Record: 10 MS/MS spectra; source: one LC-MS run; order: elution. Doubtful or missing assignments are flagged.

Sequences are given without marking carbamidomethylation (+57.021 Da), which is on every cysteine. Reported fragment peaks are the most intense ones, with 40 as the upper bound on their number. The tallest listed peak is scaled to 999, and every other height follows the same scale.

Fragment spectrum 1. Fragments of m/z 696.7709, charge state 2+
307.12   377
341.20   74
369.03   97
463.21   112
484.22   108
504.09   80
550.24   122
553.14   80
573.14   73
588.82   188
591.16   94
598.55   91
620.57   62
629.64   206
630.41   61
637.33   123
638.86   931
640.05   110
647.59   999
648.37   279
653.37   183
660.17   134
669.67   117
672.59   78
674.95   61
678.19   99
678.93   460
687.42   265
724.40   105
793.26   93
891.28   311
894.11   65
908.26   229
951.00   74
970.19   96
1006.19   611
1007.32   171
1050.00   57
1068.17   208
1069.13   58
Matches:
1. ESAVDS(+79.97)SSSGVCK (prob. 0.95)
Modifications: phosphorylation on S6 | Precursor error: -0.2 ppm | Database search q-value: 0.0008
Ions assigned: 307.12 y2, 463.21 y4, 484.22 b5-H2O, 550.24 y5, 553.14 y10^2, 588.82 y11^2, 637.33 y6, 647.59 p-H3PO4^2, 724.40 y7, 793.26 y8-H3PO4, 891.28 y8, 908.26 y9-H3PO4, 1006.19 y9, 1007.32 y9 iso1

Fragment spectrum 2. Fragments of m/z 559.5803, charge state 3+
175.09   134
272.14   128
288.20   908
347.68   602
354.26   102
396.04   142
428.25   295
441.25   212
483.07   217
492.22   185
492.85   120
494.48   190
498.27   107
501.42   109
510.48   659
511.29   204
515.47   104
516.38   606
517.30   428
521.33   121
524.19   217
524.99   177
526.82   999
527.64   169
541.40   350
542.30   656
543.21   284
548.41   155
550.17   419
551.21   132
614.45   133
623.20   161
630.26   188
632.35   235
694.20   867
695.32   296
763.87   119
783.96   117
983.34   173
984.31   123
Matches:
1. EQGVESPGAQPASS(+79.97)PR (prob. 0.70)
2. EQGVESPGAQPAS(+79.97)SPR (prob. 0.30)
Ions assigned (first sequence): 175.09 y1, 272.14 y2, 347.68 y6^2, 396.04 b4-H2O, 428.25 b9^2 or y4-H3PO4, 492.22 b10^2, 524.19 y10^2, 526.82 p-H3PO4^3, 630.26 b6, 632.35 y12^2, 694.20 y6, 695.32 y6 iso1, 983.34 b10, 984.31 b10 iso1

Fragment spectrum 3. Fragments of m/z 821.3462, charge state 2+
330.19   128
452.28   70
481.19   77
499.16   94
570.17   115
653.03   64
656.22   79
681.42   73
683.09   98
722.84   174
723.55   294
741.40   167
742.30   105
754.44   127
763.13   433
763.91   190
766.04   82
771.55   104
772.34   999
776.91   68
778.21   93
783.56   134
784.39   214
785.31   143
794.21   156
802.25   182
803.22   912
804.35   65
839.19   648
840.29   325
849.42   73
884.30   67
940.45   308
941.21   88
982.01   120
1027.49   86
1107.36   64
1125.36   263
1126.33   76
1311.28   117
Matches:
1. APSSSSPGSPMASS(+79.97)PSK (prob. 0.55)
2. APSSSSPGS(+79.97)PMASSPSK (prob. 0.15)
3. APSSSSPGSPMAS(+79.97)SPSK (prob. 0.10)
4. APSSSSPGSPMASSPS(+79.97)K (prob. 0.05)
Ions assigned (first sequence): 481.19 y4-NH3, 499.16 b6-H2O, 656.22 y6, 772.34 p-H3PO4^2, 776.91 y16-H2O^2, 884.30 y8, 1027.49 y11-H3PO4, 1107.36 y11-H2O, 1125.36 y11, 1126.33 y11 iso1, 1311.28 b14

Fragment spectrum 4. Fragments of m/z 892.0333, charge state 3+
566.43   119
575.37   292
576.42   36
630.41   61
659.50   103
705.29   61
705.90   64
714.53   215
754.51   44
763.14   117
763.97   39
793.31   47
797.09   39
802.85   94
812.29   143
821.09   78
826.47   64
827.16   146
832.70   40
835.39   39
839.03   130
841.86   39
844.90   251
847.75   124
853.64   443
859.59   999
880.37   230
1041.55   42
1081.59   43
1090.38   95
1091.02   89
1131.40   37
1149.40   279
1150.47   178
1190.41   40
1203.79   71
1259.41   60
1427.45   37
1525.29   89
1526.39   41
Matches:
1. TS(+79.97)PEPQRENAS(+79.97)PAPGTTAEEAMSR (prob. 0.75)
2. T(+79.97)SPEPQRENAS(+79.97)PAPGTTAEEAMSR (prob. 0.15)
Ions assigned (first sequence): 575.37 y11^2 or y5-H2O, 630.41 b11-H3PO4^2, 659.50 y13^2, 705.29 y6-NH3, 714.53 b13-H3PO4^2, 754.51 b13-H2O^2, 763.14 b14-H3PO4^2 or b13^2, 793.31 y7, 802.85 y22^3 or b14-H2O^2, 812.29 b14^2, 826.47 y16-H2O^2, 835.39 y16^2, 841.86 b16-H3PO4^2, 859.59 p-H3PO4^3, 1081.59 y20-H2O^2, 1090.38 y20^2, 1131.40 y11-H2O, 1149.40 y11, 1150.47 y11 iso1, 1190.41 b10, 1203.79 y22^2, 1259.41 b11-H3PO4, 1427.45 b13-H3PO4

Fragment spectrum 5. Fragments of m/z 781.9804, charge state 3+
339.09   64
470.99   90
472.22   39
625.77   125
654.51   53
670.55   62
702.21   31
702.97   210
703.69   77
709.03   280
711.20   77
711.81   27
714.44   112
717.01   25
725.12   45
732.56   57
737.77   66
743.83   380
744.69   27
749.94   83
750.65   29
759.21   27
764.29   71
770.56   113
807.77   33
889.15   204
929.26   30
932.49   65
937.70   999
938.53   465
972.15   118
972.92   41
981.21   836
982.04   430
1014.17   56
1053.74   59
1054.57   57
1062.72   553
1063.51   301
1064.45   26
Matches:
1. GYYSPYSVSGS(+79.97)GSTAGSRTGS(+79.97)R (prob. 0.05)
2. GYYSPYSVSGS(+79.97)GSTAGS(+79.97)RTGSR (prob. 0.05)
3. GYYSPYSVSGSGSTAGS(+79.97)RTGS(+79.97)R (prob. 0.05)
4. GYYSPYSVSGSGS(+79.97)TAGSRTGS(+79.97)R (prob. 0.05)
5. something unlisted (prob. 0.80)
Ions assigned (first sequence): 702.97 y20-H2O^3 or y20-NH3^3, 709.03 y20^3, 714.44 y14^2, 889.15 y17^2, 937.70 y18^2, 972.15 y19-H2O^2 or y9, 981.21 y19^2, 1062.72 y20^2

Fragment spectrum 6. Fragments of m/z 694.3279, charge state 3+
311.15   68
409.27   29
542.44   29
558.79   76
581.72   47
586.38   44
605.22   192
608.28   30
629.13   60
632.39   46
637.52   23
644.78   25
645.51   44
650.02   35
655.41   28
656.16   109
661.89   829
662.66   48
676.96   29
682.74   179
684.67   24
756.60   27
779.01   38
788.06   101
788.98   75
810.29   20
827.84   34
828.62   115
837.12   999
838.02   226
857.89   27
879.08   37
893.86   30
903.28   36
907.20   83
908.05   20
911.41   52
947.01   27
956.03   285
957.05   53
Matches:
1. GIGT(+79.97)PPNTTPIKNGS(+79.97)PEIK (prob. 0.95)
Modifications: phosphorylation on T4 and phosphorylation on S15 | Precursor error: -1.2 ppm
Ions assigned: 311.15 b4-H3PO4, 409.27 b4, 581.72 y10^2, 605.22 y17-H3PO4^3, 632.39 y11^2, 637.52 b13-H3PO4^2, 661.89 p-H3PO4^3, 682.74 y12^2, 788.06 y15-H3PO4^2, 837.12 y15^2, 907.20 y17-H3PO4^2, 911.41 b17^2, 956.03 y17^2

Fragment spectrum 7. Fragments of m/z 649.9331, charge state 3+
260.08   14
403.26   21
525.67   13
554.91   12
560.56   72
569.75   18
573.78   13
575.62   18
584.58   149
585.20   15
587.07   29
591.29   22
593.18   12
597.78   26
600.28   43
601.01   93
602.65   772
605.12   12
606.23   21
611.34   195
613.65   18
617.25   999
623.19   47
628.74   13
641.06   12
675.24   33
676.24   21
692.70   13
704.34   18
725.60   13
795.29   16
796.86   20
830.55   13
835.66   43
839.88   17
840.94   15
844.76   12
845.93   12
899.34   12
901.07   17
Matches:
1. EQPGDEY(+79.97)SEEEESVLK (prob. 0.45)
2. EQPGDEYS(+79.97)EEEESVLK (prob. 0.40)
Ions assigned (first sequence): no assignments

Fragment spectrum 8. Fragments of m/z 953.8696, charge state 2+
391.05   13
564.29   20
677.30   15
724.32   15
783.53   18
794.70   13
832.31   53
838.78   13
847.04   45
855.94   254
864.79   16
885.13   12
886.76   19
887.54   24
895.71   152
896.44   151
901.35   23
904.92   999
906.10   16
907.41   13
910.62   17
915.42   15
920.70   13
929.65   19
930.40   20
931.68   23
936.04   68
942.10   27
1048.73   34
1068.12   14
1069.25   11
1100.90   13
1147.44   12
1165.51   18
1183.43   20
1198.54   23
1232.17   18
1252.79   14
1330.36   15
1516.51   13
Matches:
1. NEFWFS(+79.97)DGS(+79.97)LSDKSK (prob. 0.75)
2. NEFWFS(+79.97)DGSLSDKS(+79.97)K (prob. 0.10)
3. NEFWFS(+79.97)DGSLS(+79.97)DKSK (prob. 0.05)
Ions assigned (first sequence): 896.44 y14^2, 901.35 y8, 904.92 p-H3PO4^2

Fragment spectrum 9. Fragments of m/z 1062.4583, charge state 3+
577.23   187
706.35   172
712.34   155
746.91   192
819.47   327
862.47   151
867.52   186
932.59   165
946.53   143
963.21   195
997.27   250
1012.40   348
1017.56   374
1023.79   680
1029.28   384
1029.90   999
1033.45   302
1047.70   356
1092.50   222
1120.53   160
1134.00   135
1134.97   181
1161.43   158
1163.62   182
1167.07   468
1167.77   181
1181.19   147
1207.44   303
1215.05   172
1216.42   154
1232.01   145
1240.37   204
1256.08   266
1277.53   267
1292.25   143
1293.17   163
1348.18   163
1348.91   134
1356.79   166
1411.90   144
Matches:
1. ASS(+79.97)DLSIASS(+79.97)EEDKLSQNACILESVSER (prob. 0.10)
2. AS(+79.97)SDLSIASS(+79.97)EEDKLSQNACILESVSER (prob. 0.10)
3. ASSDLS(+79.97)IASS(+79.97)EEDKLSQNACILESVSER (prob. 0.10)
4. ASS(+79.97)DLSIAS(+79.97)SEEDKLSQNACILESVSER (prob. 0.10)
5. something unlisted (prob. 0.60)
Ions assigned (first sequence): 577.23 y5, 706.35 y6, 746.91 y13^2, 819.47 y7, 867.52 y15^2, 932.59 y8, 963.21 b18-H3PO4^2, 1012.40 b18^2, 1029.90 p-H3PO4^3, 1047.70 b19^2, 1092.50 y9, 1134.97 b21-H3PO4^2, 1163.62 y10, 1167.77 y21-H3PO4^2, 1181.19 y20^2, 1216.42 y21^2, 1240.37 b22^2, 1256.08 b23-H3PO4^2, 1277.53 y11, 1348.91 b24^2 or b25-H3PO4^2

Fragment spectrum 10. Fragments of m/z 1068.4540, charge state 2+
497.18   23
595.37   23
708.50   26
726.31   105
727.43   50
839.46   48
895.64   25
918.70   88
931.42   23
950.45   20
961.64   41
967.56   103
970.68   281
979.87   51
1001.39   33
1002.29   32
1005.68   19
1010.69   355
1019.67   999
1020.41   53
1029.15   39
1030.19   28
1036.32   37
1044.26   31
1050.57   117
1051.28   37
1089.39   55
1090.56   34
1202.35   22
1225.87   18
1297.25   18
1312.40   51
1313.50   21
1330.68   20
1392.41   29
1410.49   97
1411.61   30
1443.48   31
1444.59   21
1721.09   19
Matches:
1. SDS(+79.97)RS(+79.97)PGSISYLPSFFTK (prob. 0.70)
2. SDSRS(+79.97)PGS(+79.97)ISYLPSFFTK (prob. 0.10)
3. S(+79.97)DSRS(+79.97)PGSISYLPSFFTK (prob. 0.05)
4. something unlisted (prob. 0.15)
Ions assigned (first sequence): 726.31 y6, 727.43 y6 iso1, 839.46 y7, 918.70 y16-H3PO4^2, 967.56 y16^2, 1019.67 p-H3PO4^2, 1029.15 b9-H2O, 1036.32 b10-H3PO4, 1089.39 y9, 1090.56 y9 iso1, 1202.35 y10, 1297.25 b11, 1312.40 b12-H3PO4, 1313.50 b12-H3PO4 iso1, 1392.41 b12-H2O, 1410.49 b12, 1411.61 b12 iso1, 1443.48 y13, 1444.59 y13 iso1

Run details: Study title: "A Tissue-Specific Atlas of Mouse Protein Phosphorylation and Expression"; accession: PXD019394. The specimen is from Mus musculus. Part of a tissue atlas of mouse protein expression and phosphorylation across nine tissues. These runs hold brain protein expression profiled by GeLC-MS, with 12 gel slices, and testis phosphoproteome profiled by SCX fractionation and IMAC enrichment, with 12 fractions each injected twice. Tissue protein extracts separated by SDS-PAGE (65 µg), gel slices digested in-gel with trypsin; phosphopeptides enriched by SCX fractionation and IMAC; LC-MS/MS on LTQ-Velos-Orbitrap. Experimental condition: run type: fraction series; material: testis; extract: phosphopeptides, SCX-IMAC enrichment; fraction: 4. The proteins were cleaved with trypsin. Peptide fragmentation: CID. Fragment tolerance: 0.5 m/z.